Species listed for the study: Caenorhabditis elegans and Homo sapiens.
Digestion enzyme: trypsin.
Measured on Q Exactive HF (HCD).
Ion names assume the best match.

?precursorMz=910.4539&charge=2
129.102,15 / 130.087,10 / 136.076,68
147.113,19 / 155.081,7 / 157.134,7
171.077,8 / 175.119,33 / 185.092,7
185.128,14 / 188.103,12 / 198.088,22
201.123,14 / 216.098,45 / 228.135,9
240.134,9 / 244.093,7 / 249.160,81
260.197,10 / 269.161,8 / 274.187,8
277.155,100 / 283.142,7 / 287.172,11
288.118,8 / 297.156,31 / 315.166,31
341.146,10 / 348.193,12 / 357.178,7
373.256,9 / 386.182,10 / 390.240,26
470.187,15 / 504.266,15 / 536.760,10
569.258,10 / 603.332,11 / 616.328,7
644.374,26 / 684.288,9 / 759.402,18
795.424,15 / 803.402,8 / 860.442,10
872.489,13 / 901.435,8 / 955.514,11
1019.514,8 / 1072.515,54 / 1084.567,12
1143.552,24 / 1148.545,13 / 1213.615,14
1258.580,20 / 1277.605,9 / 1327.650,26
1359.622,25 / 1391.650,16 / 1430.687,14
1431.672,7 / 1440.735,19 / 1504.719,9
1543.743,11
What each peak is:
147.113,y1 +K
260.197,y2 +L
504.266,y4 +DE
603.332,y5 +V
860.442,y7 +QE
1072.515,y9 +PD
536.760,y9²⁺
1143.552,y10 +A
1258.580,y11 +D
1359.622,y12 +T
1543.743,y14 +LA
277.155,b2 +IY
390.240,b3 +L
1431.672,b13
129.102,y1-H2O
130.087,y1-NH3
249.160,a2
901.435,precursor-H2O²⁺
157.134,int LA-CO
185.128,int LA
216.098,int DQ-CO
244.093,int DQ
288.118,int ATD
341.146,int PDQ
348.193,int YLA
357.178,int QEV
470.187,int PDQE
569.258,int PDQEV
684.288,int PDQEVD
136.076,imm Y
Candidate sequences:
1. IYLATDAPDQEVDELK [almost certain]
Modifications: none | Elemental formula: C80H126N18O30 | Theoretical neutral mass: 1818.8887 Da | Precursor mass error: +2.5 ppm | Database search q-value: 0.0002 | Protein match: GDP-fucose protein O-fucosyltransferase 2 (pad-2, Q8WR51) | Protein positions: 324-339 | Taxon: Caenorhabditis elegans